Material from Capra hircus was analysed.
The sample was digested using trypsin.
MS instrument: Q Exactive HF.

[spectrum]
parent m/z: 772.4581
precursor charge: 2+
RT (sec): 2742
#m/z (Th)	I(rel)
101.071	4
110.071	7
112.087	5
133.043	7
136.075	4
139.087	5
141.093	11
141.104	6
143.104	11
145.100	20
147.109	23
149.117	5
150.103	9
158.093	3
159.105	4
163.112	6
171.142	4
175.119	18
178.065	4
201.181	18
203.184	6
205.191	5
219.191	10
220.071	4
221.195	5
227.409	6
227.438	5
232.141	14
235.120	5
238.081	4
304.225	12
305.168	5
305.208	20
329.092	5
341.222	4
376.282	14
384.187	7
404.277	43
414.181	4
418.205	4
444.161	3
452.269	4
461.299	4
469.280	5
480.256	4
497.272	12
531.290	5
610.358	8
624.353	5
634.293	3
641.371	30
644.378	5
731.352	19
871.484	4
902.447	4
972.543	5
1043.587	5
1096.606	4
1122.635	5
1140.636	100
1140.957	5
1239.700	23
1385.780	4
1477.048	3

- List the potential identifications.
  (+304.21)-VPATNLILGEGR
Assignment confidence: 0.99

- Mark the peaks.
  immonium R-NH3 at 112.087; y1-NH3 at 158.093; y1 at 175.119; y2 at 232.141; a1 at 376.282; internal PATN at 384.187; b1 at 404.277; y4 at 418.205; internal PATNL at 497.272; y5 at 531.290; internal PATNLI at 610.358; y6 at 644.378; y9 at 972.543; y10 at 1043.587; y11-H2O at 1122.635; y11 at 1140.636